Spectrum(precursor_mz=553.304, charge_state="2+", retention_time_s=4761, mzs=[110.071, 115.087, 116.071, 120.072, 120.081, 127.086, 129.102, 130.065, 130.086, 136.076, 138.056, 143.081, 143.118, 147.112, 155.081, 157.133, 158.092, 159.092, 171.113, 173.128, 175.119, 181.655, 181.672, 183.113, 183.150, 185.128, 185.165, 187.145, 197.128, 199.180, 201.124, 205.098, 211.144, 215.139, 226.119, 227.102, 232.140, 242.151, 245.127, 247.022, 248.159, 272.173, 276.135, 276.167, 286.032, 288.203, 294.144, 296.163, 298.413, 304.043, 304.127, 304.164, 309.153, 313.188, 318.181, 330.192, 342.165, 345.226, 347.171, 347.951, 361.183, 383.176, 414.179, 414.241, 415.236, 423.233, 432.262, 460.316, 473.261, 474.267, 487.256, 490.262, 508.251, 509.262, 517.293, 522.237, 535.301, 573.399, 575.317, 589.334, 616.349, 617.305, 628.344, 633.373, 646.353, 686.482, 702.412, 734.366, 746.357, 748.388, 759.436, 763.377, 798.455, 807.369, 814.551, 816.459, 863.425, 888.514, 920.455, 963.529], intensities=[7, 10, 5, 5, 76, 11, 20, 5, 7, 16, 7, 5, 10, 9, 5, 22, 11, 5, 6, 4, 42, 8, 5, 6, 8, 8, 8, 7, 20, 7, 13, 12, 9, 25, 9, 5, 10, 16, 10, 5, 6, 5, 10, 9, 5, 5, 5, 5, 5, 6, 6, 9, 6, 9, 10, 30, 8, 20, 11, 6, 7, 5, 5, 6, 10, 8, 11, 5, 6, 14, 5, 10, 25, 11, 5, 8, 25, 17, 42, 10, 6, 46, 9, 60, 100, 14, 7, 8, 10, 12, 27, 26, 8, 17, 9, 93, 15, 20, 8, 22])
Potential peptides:
  AAFGLATEIGR, probability 99%
Modifications: none; Formula: C49H80N14O15; Intensity explained: 38%; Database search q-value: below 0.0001; Protein: Bifunctional NAD(P)H-hydrate repair enzyme Nnr (nnr, P9WF11); Location: 30-40; Organism: Mycobacterium tuberculosis; Observed mass: 1104.593 Da; Stretches of unproven order: none
Fragment assignments:
y1: 175.12
y2: 232.14
y3: 345.23
y4: 474.27
y5: 575.32
y6: 646.35
y7: 759.44
y8: 816.46
y9: 963.53
b2: 143.08
b4: 347.17
y1-NH3: 158.09
y6-H2O: 628.34
y8-H2O: 798.46
y9-H2O++: 473.26
a2: 115.09
internal-GLA: 242.15
internal-AFG: 276.14
internal-FGL: 318.18
Imm-F: 120.08

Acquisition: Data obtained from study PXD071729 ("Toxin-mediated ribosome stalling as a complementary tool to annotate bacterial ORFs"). The origin of the sample is Mycobacterium tuberculosis H37Rv. The proteins had been digested by trypsin. Data acquired on Orbitrap Eclipse.